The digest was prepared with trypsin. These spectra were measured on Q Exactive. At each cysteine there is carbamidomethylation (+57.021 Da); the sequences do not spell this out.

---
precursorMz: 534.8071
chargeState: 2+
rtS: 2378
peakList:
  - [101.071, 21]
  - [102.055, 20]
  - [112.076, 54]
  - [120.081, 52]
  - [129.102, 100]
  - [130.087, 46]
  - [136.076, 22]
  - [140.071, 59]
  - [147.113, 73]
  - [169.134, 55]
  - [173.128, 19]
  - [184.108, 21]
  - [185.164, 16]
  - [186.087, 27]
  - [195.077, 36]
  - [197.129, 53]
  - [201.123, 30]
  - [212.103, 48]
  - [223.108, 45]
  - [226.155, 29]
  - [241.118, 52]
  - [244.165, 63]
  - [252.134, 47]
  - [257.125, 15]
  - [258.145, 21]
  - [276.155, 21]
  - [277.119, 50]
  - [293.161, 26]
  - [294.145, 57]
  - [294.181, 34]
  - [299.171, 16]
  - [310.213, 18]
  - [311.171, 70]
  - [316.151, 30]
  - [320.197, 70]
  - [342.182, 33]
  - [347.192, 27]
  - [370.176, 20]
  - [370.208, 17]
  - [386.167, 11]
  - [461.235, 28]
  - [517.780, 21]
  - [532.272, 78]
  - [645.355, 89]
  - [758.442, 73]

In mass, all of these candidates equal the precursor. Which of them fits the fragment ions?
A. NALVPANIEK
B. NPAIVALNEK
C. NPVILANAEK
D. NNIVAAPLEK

Answer: C (NPVILANAEK). b and y ion matches: 4 for A, 3 for B, 9 for C and 3 for D.

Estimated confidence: 0.99
Peak identities:
ion	m/z
immonium E	102.055
y1-H2O	129.102
y1-NH3	130.087
y1	147.113
a2	184.108
b2-NH3	195.077
b2	212.103
int ANA	257.125
y2-H2O	258.145
y2	276.155
b3-H2O	293.161
b3-NH3	294.145
int LAN	299.171
int PVI	310.213
b3	311.171
y3	347.192
int LANA	370.208
int ANAE	386.167
y4	461.235
y5	532.272
y6	645.355
y7	758.442